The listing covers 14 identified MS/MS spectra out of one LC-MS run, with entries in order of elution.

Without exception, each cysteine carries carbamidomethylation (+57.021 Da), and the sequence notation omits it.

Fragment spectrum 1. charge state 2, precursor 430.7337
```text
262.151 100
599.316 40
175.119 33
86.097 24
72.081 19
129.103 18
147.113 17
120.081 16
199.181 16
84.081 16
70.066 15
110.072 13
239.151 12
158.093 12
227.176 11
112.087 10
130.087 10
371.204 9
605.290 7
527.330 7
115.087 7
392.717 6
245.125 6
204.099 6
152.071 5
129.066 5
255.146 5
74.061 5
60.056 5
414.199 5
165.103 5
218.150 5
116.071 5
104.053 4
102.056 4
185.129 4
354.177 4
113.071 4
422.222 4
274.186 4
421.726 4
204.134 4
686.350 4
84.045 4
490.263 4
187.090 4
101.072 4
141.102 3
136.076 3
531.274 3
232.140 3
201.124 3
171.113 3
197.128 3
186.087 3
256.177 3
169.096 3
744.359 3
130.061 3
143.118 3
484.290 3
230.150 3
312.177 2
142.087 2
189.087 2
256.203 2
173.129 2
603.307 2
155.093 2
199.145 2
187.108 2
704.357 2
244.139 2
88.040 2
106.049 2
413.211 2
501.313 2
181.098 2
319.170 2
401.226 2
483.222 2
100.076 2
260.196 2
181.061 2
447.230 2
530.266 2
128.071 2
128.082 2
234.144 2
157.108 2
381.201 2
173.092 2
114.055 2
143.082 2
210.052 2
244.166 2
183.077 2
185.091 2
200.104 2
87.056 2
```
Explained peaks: 175.119: y1, 262.151: y2, 490.263: y4, 605.290: y5, 381.201: y6^2, 256.177: b2, 371.204: b3, 484.290: b4, 599.316: b5, 686.350: b6, 157.108: y1-H2O, 158.093: y1-NH3, 244.139: y2-H2O, 245.125: y2-NH3, 744.359: y6-NH3, 239.151: b2-NH3, 354.177: b3-NH3, 421.726: precursor-H2O^2, 422.222: precursor-NH3^2, 72.081: Imm-V, 86.097: Imm-L/I, 88.040: Imm-D, 112.087: Imm-R-NH3
Sequence: VRDIDSR
Reliability: 0.99
Modifications: none; Calculated monoisotopic mass: 859.4512 Da; Precursor mass error: +1.9 ppm

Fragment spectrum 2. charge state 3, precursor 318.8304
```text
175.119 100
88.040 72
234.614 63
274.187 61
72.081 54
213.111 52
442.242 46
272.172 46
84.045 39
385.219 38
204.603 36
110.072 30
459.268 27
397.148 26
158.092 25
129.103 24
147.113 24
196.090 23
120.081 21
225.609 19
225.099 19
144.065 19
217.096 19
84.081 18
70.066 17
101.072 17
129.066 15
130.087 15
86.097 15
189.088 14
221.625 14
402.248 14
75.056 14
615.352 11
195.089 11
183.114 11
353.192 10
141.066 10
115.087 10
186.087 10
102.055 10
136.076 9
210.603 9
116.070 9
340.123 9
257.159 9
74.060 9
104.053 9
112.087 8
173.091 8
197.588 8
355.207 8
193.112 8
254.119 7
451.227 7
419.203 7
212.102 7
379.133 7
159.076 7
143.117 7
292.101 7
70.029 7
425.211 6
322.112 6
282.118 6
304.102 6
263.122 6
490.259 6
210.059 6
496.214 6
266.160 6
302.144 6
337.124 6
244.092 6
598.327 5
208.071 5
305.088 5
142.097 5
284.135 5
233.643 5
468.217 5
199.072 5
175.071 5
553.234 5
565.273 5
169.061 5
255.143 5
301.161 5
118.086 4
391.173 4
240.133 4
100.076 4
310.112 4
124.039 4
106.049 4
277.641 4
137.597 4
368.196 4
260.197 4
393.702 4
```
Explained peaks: 175.119: y1, 274.187: y2, 137.597: y2^2, 402.248: y3, 459.268: y4, 615.352: y6, 340.123: b3, 397.148: b4, 496.214: b5, 553.234: b6, 158.092: y1-NH3, 257.159: y2-NH3, 385.219: y3-NH3, 193.112: y3-NH3^2, 442.242: y4-NH3, 221.625: y4-NH3^2, 598.327: y6-NH3, 368.196: y7-NH3^2, 322.112: b3-H2O, 379.133: b4-H2O, 88.040: a1, 175.071: a2, 468.217: a5, 282.118: internal-SHG, 72.081: Imm-V, 84.045: Imm-Q-NH3, 101.072: Imm-Q, 110.072: Imm-H, 112.087: Imm-R-NH3
Sequence: DSHGVGQVR
Reliability: 0.99
Modifications: none; Calculated monoisotopic mass: 953.4679 Da; Precursor mass error: +1.5 ppm

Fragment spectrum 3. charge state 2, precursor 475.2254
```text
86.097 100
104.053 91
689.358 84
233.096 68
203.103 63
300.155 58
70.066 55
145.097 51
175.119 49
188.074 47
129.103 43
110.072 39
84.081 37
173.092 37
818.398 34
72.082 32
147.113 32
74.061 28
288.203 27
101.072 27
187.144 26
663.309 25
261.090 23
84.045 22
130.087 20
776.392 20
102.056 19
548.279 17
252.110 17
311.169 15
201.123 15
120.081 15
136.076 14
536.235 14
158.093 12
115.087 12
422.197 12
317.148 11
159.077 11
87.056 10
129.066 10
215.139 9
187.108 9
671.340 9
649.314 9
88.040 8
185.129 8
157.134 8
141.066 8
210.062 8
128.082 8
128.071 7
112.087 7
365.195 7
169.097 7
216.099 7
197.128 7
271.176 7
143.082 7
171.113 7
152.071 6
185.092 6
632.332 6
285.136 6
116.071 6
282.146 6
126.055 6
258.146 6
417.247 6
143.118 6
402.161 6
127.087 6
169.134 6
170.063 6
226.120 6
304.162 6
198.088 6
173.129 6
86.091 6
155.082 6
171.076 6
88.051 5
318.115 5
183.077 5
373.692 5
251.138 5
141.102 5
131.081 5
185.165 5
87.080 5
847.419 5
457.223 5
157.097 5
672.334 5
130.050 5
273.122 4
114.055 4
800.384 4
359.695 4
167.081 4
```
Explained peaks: 175.119: y1, 288.203: y2, 417.247: y3, 632.332: y5, 689.358: y6, 818.398: y7, 261.090: b2, 318.115: b3, 158.093: y1-NH3, 271.176: y2-NH3, 671.340: y6-H2O, 672.334: y6-NH3, 800.384: y7-H2O, 233.096: a2, 273.122: internal-GSQ, 402.161: internal-EGSQ, 84.045: Imm-E-H2O, 86.097: Imm-L/I, 101.072: Imm-Q, 102.056: Imm-E, 104.053: Imm-M, 112.087: Imm-R-NH3
Sequence: MEGSQELR
Reliability: 0.99
Modifications: none; Calculated monoisotopic mass: 948.4335 Da; Precursor mass error: +2.9 ppm

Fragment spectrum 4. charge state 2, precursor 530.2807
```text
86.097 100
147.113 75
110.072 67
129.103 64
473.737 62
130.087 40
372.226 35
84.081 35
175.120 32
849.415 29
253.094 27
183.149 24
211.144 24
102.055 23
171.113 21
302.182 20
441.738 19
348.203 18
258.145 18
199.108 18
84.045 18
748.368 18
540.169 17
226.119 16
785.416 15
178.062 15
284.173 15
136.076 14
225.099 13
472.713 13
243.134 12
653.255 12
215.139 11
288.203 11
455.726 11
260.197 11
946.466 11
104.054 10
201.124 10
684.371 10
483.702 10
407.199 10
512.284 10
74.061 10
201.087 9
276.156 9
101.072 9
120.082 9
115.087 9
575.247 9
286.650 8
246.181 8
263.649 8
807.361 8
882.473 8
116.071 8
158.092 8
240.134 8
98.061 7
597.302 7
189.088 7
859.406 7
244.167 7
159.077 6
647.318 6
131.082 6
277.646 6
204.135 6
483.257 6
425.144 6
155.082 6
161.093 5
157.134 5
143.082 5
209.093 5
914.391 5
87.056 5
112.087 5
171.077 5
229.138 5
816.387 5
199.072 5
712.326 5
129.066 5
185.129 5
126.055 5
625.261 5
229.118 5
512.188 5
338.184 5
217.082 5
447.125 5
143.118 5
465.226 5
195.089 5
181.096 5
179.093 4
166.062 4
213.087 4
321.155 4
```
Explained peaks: 147.113: y1, 372.226: y3, 647.318: y5, 748.368: y6, 849.415: y7, 946.466: y8, 473.737: y8^2, 211.144: b2, 129.103: y1-H2O, 130.087: y1-NH3, 258.145: y2-NH3, 483.257: y4-NH3, 684.371: y6-CH4SO, 785.416: y7-CH4SO, 882.473: y8-CH4SO, 441.738: y8-CH4SO^2, 465.226: y8-NH3^2, 183.149: a2, 575.247: internal-PTTM(+15.99)Q, 74.061: Imm-T, 84.045: Imm-Q-NH3, 84.081: Imm-K-NH3, 86.097: Imm-L/I, 101.072: Imm-Q, 104.054: Imm-M
Sequence: LPTTM(+15.99)QPQK
Reliability: 0.99
Modifications: oxidation on M5; Calculated monoisotopic mass: 1058.5430 Da; Precursor mass error: +3.6 ppm

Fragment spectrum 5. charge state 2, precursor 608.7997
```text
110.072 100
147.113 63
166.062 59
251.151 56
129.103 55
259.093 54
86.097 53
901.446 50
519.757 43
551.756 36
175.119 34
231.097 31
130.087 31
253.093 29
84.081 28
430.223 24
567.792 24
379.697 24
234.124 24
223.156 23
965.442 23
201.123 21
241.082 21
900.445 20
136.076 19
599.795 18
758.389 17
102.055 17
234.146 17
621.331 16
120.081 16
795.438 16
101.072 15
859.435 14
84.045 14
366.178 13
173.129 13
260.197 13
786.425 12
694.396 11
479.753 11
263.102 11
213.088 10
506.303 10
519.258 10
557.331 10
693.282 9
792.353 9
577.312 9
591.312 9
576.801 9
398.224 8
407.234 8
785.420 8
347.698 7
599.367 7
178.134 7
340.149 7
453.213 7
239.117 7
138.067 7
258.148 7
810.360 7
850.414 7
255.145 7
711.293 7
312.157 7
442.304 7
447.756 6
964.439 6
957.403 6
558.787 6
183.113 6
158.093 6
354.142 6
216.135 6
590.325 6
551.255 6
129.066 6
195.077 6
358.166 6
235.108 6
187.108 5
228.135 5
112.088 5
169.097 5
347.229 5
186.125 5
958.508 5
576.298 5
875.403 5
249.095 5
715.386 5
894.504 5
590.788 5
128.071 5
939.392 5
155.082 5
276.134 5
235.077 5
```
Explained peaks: 147.113: y1, 260.197: y2, 407.234: y3, 506.303: y4, 621.331: y5, 758.389: y6, 379.697: y6^2, 859.435: y7, 430.223: y7^2, 958.508: y8, 479.753: y8^2, 259.093: b2, 358.166: b3, 711.293: b6, 810.360: b7, 957.403: b8, 129.103: y1-H2O, 130.087: y1-NH3, 442.304: y4-CH4SO, 557.331: y5-CH4SO, 347.698: y6-CH4SO^2, 795.438: y7-CH4SO, 398.224: y7-CH4SO^2, 894.504: y8-CH4SO, 447.756: y8-CH4SO^2, 241.082: b2-H2O, 340.149: b3-H2O, 693.282: b6-H2O, 792.353: b7-H2O, 939.392: b8-H2O, 102.055: a1, 231.097: a2, 576.801: precursor-CH4SO^2, 599.795: precursor-H2O^2, 354.142: internal-THD, 453.213: internal-VTHD, 84.045: Imm-E-H2O, 84.081: Imm-K-NH3, 86.097: Imm-L/I, 110.072: Imm-H
Sequence: EEVTHDVM(+15.99)IK
Reliability: 0.99
Modifications: oxidation on M8; Calculated monoisotopic mass: 1215.5805 Da; Precursor mass error: +3.5 ppm

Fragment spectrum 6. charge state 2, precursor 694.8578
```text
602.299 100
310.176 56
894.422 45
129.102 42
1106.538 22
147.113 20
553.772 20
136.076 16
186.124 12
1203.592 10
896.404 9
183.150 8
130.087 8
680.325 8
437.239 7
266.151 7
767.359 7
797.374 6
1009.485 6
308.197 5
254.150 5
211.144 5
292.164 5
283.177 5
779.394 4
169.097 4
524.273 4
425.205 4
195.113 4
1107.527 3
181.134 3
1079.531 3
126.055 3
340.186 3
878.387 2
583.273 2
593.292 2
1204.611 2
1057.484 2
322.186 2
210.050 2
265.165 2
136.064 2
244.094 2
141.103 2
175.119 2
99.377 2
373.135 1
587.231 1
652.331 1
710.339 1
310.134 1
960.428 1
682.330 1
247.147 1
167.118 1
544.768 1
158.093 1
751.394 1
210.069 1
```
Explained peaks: 147.113: y1, 310.176: y2, 425.205: y3, 524.273: y4, 710.339: y6, 767.359: y7, 896.404: y8, 1009.485: y9, 1106.538: y10, 553.772: y10^2, 1203.592: y11, 602.299: y11^2, 186.124: b2, 283.177: b3, 1079.531: b11, 129.102: y1-H2O, 130.087: y1-NH3, 292.164: y2-H2O, 878.387: y8-H2O, 544.768: y10-H2O^2, 593.292: y11-H2O^2, 169.097: b2-NH3, 265.165: b3-H2O, 266.151: b3-NH3, 167.118: internal-PP-CO, 183.150: internal-PI-CO, 195.113: internal-PP, 211.144: internal-PI, 244.094: internal-EGG, 308.197: internal-PPI, 340.186: internal-PIE, 373.135: internal-EGGE, 437.239: internal-PPIE, 583.273: internal-PIEGGE, 136.076: Imm-Y
Sequence: GKPPIEGGEVDYK
Reliability: 0.99
Modifications: none; Calculated monoisotopic mass: 1387.6983 Da; Precursor mass error: +1.9 ppm

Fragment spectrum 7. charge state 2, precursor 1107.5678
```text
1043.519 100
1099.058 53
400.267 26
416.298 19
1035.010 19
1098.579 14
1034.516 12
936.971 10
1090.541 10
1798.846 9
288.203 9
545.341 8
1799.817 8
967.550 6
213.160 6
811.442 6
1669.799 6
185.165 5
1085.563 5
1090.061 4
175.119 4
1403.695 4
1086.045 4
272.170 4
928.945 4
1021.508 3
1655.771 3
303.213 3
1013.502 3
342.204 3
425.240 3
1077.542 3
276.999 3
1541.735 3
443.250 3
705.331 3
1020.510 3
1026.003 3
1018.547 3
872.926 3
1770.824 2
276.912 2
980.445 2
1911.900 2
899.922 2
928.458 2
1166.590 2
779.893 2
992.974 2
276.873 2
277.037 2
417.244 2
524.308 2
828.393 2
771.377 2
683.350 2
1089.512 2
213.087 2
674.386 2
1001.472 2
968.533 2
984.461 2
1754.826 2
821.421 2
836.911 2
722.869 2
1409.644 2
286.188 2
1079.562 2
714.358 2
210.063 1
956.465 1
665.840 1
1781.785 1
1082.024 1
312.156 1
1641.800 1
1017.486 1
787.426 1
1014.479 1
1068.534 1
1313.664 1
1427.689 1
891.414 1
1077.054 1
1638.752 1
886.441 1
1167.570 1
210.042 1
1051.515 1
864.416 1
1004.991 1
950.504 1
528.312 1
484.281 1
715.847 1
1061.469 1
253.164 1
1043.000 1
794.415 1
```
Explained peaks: 303.213: y2, 416.298: y3, 545.341: y4, 674.386: y5, 811.442: y6, 967.550: y7, 665.840: y10^2, 722.869: y11^2, 779.893: y12^2, 836.911: y13^2, 886.441: y14^2, 936.971: y15^2, 213.160: b2, 342.204: b3, 443.250: b4, 1403.695: b12, 1669.799: b14, 1798.846: b15, 899.922: b15^2, 1911.900: b16, 956.465: b16^2, 1034.516: b17^2, 286.188: y2-NH3, 528.312: y4-NH3, 794.415: y6-NH3, 1079.562: y8-NH3, 1166.590: y9-NH3, 1313.664: y10-NH3, 1427.689: y11-NH3, 714.358: y11-NH3^2, 1541.735: y12-NH3, 771.377: y12-NH3^2, 1655.771: y13-NH3, 828.393: y13-NH3^2, 928.458: y15-NH3^2, 992.974: y16-NH3^2, 425.240: b4-H2O, 524.308: b5-H2O, 1013.502: b9-H2O, 1014.479: b9-NH3, 891.414: b15-NH3^2, 1026.003: b17-NH3^2, 185.165: a2, 1641.800: a14, 1099.058: precursor-NH3^2, 1035.010: b17^2+i
Sequence: LVETVNNNFSERHEEIRK
Reliability: 0.99
Modifications: none; Calculated monoisotopic mass: 2213.1189 Da; Precursor mass error: +1.0 ppm

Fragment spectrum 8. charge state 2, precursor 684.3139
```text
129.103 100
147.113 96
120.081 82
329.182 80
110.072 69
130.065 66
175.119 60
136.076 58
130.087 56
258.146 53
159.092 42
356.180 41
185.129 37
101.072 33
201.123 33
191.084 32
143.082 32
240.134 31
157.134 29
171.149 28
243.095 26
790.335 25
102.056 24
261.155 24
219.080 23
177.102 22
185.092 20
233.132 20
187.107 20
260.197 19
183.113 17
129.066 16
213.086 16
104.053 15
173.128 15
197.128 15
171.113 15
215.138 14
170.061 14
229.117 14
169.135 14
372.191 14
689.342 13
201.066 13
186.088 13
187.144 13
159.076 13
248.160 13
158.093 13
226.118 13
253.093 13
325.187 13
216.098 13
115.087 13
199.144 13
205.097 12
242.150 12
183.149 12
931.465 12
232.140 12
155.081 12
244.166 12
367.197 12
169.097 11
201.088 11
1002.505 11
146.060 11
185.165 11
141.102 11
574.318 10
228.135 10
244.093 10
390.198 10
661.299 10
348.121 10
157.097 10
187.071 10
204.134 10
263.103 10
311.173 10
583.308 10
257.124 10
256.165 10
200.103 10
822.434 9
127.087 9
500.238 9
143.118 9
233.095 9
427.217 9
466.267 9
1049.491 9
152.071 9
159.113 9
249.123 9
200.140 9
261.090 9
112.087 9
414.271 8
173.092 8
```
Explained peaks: 147.113: y1, 261.155: y2, 390.198: y3, 574.318: y5, 689.342: y6, 931.465: y8, 1002.505: y9, 219.080: b2, 129.103: y1-H2O, 130.087: y1-NH3, 372.191: y3-H2O, 201.066: b2-H2O, 191.084: a2, 102.056: Imm-E, 104.053: Imm-M
Sequence: SMM(+15.99)AEIDAIENK
Reliability: 0.98
Modifications: oxidation on M3; Calculated monoisotopic mass: 1366.6109 Da; Precursor mass error: +1.7 ppm

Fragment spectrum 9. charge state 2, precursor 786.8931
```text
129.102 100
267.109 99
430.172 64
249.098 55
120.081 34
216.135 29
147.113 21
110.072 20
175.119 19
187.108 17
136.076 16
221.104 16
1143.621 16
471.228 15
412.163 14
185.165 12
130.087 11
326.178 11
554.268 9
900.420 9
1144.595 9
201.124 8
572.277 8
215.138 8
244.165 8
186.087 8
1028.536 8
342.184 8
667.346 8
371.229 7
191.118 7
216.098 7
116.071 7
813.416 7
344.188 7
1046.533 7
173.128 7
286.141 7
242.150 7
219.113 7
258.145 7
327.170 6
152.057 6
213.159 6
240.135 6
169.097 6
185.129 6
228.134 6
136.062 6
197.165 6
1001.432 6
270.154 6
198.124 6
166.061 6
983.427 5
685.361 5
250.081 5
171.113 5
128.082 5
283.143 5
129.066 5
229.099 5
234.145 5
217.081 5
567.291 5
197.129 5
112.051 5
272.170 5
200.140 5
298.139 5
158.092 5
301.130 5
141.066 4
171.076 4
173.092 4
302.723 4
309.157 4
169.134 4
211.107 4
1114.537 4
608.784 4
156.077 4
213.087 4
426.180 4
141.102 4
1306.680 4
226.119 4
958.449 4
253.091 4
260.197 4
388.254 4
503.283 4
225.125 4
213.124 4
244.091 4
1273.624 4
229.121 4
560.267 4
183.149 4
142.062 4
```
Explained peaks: 116.071: y1, 244.165: y2, 1143.621: y10, 1306.680: y11, 267.109: b2, 430.172: b3, 1001.432: b8, 1114.537: b9, 1028.536: y9-H2O, 249.098: b2-H2O, 412.163: b3-H2O, 983.427: b8-H2O, 342.184: internal-PML, 471.228: internal-PMLE, 572.277: internal-PMLET, 685.361: internal-PMLETL, 110.072: Imm-H, 136.076: Imm-Y
Sequence: EHYPMLETLQSKP
Reliability: 0.98
Modifications: none; Calculated monoisotopic mass: 1571.7654 Da; Precursor mass error: +4.0 ppm

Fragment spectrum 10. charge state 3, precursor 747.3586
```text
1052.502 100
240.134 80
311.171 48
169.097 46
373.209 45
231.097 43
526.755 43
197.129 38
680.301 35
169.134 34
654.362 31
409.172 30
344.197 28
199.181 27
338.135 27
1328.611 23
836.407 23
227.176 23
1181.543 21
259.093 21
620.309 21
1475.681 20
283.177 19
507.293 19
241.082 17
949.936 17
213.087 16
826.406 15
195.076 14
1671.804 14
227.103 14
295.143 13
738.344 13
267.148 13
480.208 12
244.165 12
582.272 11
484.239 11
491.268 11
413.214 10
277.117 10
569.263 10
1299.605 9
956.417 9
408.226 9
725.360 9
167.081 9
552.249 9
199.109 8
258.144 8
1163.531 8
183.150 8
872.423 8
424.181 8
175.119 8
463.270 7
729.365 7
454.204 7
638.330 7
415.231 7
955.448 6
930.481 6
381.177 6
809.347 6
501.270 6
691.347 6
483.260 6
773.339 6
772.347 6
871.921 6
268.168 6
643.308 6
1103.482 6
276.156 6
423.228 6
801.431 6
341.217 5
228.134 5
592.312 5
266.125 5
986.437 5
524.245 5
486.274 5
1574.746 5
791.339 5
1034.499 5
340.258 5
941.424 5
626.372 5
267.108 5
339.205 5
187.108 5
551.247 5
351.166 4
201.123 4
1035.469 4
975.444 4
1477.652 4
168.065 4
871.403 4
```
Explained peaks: 276.156: y2, 373.209: y3, 187.108: y3^2, 501.270: y4, 638.330: y5, 725.360: y6, 826.406: y7, 955.448: y8, 1052.502: y9, 526.755: y9^2, 1181.543: y10, 1328.611: y11, 1475.681: y12, 738.344: y12^2, 1574.746: y13, 1671.804: y14, 836.407: y14^2, 871.921: y15^2, 259.093: b2, 569.263: b6, 258.144: y2-H2O, 483.260: y4-H2O, 484.239: y4-NH3, 1034.499: y9-H2O, 1035.469: y9-NH3, 1163.531: y10-H2O, 582.272: y10-H2O^2, 241.082: b2-H2O, 338.135: b3-H2O, 409.172: b4-H2O, 480.208: b5-H2O, 551.247: b6-H2O, 231.097: a2, 169.097: internal-PA, 169.134: internal-PV-CO, 197.129: internal-PV, 199.109: internal-EP-CO, 227.103: internal-EP, 240.134: internal-PAA, 266.125: internal-HQ, 267.148: internal-FF-CO, 268.168: internal-APV, 277.117: internal-FE, 295.143: internal-FF, 311.171: internal-PAAA, 339.205: internal-AAPV, 344.197: internal-PVF, 408.226: internal-PAAAP, 415.231: internal-APVF, 454.204: internal-TSHQ, 491.268: internal-PVFF, 507.293: internal-PAAAPV, 620.309: internal-PVFFE, 680.301: internal-PETSHQ, 872.423: y15^2+i
Sequence: EEPAAAPVFFEPETSHQPEK
Reliability: 0.99
Modifications: none; Calculated monoisotopic mass: 2239.0433 Da; Precursor mass error: +4.7 ppm
Likely co-fragmented peptide: LLNPPIDETQMDVETEHEK (3+, m/z 746.69): 227.176: b2, 341.217: b3, 413.214: y3, 643.308: y5, 772.347: y6, 986.437: y8

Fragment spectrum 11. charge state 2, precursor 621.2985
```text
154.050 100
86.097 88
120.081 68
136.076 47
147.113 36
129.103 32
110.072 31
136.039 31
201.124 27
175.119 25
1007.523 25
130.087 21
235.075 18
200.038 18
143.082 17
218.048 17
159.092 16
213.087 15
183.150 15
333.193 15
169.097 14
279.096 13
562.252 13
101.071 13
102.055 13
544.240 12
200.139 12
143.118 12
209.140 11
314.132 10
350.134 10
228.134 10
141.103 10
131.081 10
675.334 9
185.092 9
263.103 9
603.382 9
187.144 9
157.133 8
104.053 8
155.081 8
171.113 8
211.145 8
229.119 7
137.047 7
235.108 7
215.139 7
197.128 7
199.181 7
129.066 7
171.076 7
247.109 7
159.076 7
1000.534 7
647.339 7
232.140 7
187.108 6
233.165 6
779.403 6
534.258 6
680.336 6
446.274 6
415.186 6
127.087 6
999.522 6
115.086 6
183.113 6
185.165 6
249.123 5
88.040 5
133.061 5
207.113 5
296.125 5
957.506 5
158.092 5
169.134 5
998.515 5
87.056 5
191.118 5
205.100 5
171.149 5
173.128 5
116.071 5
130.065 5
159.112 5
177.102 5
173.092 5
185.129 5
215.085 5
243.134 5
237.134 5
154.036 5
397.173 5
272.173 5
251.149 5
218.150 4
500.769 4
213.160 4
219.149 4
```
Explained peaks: 147.113: y1, 333.193: y2, 446.274: y3, 1007.523: y8, 235.075: b2, 129.103: y1-H2O, 130.087: y1-NH3, 171.076: b2-CH4SO, 296.125: internal-PDT-H2O, 314.132: internal-PDT, 415.186: internal-PDTT, 562.252: internal-PDTTF, 675.334: internal-PDTTFI, 86.097: Imm-L/I, 88.040: Imm-D, 104.053: Imm-M, 120.081: Imm-F, 159.092: Imm-W
Sequence: SM(+15.99)PDTTFIWK
Reliability: 0.90
Modifications: oxidation on M2; Calculated monoisotopic mass: 1240.5798 Da; Precursor mass error: +2.1 ppm

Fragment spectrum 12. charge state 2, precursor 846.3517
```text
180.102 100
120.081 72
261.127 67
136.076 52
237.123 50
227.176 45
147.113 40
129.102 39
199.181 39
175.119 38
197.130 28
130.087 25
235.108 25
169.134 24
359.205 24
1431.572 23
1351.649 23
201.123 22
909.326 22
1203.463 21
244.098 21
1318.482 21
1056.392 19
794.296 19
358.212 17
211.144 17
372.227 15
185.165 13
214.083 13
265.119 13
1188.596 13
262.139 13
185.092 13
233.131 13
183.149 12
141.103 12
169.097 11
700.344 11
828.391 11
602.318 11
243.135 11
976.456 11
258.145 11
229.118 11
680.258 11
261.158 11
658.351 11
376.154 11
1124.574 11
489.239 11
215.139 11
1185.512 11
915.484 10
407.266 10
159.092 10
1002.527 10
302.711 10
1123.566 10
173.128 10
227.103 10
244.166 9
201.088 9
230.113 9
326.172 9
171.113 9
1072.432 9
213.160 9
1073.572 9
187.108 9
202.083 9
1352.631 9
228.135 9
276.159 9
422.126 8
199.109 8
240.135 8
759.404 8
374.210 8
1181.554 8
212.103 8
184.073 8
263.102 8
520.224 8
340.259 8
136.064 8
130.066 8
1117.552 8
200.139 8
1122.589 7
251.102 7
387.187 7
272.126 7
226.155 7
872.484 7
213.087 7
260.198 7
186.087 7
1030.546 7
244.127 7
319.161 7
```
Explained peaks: 147.113: y1, 276.159: y2, 520.224: y4, 680.258: y5, 794.296: y6, 909.326: y7, 1056.392: y8, 1203.463: y9, 1318.482: y10, 1431.572: y11, 261.127: b2, 374.210: b3, 489.239: b4, 129.102: y1-H2O, 130.087: y1-NH3, 258.145: y2-H2O, 387.187: y3-H2O, 197.130: b2-CH4SO, 233.131: a2, 376.154: internal-M(+15.99)LD, 120.081: Imm-F
Sequence: LM(+15.99)LDFFDNCDEEK
Reliability: 0.99
Modifications: oxidation on M2; Calculated monoisotopic mass: 1690.6855 Da; Precursor mass error: +2.0 ppm

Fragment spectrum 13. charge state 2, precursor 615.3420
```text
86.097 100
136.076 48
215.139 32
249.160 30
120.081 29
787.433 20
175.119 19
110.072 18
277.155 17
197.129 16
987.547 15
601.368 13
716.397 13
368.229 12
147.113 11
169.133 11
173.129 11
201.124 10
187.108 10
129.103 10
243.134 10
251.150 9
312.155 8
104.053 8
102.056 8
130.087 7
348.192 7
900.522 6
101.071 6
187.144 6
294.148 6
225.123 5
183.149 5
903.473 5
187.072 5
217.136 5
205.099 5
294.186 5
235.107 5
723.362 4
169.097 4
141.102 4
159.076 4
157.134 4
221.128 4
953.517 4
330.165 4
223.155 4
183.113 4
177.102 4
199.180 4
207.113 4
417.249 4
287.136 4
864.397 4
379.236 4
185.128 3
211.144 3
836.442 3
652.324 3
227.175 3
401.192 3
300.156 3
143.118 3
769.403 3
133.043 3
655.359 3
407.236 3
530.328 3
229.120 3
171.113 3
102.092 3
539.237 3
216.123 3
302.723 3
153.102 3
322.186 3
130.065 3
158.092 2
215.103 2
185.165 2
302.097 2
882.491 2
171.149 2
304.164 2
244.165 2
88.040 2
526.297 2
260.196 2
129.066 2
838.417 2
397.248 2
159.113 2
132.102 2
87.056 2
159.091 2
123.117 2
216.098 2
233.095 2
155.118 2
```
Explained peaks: 175.119: y1, 304.164: y2, 417.249: y3, 530.328: y4, 601.368: y5, 716.397: y6, 787.433: y7, 900.522: y8, 987.547: y9, 243.134: b2, 330.165: b3, 158.092: y1-NH3, 287.136: y2-NH3, 225.123: b2-H2O, 312.155: b3-H2O, 102.056: a1, 215.139: a2, 300.156: internal-LAD, 86.097: Imm-L/I, 88.040: Imm-D
Sequence: ELSLADAILER
Reliability: 0.99
Modifications: none; Calculated monoisotopic mass: 1228.6663 Da; Precursor mass error: +2.5 ppm

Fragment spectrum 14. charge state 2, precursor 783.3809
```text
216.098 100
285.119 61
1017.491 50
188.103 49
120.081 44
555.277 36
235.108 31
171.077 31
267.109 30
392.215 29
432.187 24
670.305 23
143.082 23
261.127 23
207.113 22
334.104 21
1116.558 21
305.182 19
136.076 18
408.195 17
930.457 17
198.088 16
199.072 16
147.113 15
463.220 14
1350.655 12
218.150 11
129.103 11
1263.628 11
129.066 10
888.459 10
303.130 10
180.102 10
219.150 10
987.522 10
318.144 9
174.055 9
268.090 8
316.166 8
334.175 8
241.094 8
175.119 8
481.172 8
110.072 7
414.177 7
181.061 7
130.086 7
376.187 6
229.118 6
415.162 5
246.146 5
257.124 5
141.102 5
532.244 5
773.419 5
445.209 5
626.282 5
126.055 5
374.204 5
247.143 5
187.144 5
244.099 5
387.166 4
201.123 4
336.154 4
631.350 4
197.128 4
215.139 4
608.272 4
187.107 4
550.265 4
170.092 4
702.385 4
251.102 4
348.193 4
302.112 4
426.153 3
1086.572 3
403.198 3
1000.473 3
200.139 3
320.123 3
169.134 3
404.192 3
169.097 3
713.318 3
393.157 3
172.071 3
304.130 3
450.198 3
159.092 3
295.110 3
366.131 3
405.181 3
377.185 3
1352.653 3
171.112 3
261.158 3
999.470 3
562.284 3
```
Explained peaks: 147.113: y1, 218.150: y2, 305.182: y3, 392.215: y4, 555.277: y5, 670.305: y6, 930.457: y8, 1017.491: y9, 1116.558: y10, 1263.628: y11, 1350.655: y12, 216.098: b2, 303.130: b3, 450.198: b4, 129.103: y1-H2O, 130.086: y1-NH3, 200.139: y2-H2O, 201.123: y2-NH3, 374.204: y4-H2O, 999.470: y9-H2O, 1000.473: y9-NH3, 550.265: y10-NH3^2, 198.088: b2-H2O, 199.072: b2-NH3, 285.119: b3-H2O, 432.187: b4-H2O, 532.244: b5-NH3, 188.103: a2, 169.097: internal-VS-H2O, 187.107: internal-VS, 207.113: internal-SF-CO, 219.150: internal-FV-CO, 229.118: internal-LD, 235.108: internal-SF, 247.143: internal-FV, 251.102: internal-YS, 261.158: internal-FL, 316.166: internal-SFV-H2O, 318.144: internal-TSF-H2O, 334.175: internal-SFV, 336.154: internal-TSF, 348.193: internal-SFL, 366.131: internal-DYS, 376.187: internal-FLD, 463.220: internal-SFLD, 120.081: Imm-F, 136.076: Imm-Y
Sequence: NTSFVSFLDYSSAK
Reliability: 0.99
Modifications: none; Calculated monoisotopic mass: 1564.7409 Da; Precursor mass error: +4.0 ppm

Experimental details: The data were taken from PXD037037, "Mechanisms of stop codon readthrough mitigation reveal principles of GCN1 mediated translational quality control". Organisms in this study: Caenorhabditis elegans and Homo sapiens. The digesting enzyme was trypsin. The instrument in this experiment was Q Exactive HF; ions were fragmented by HCD.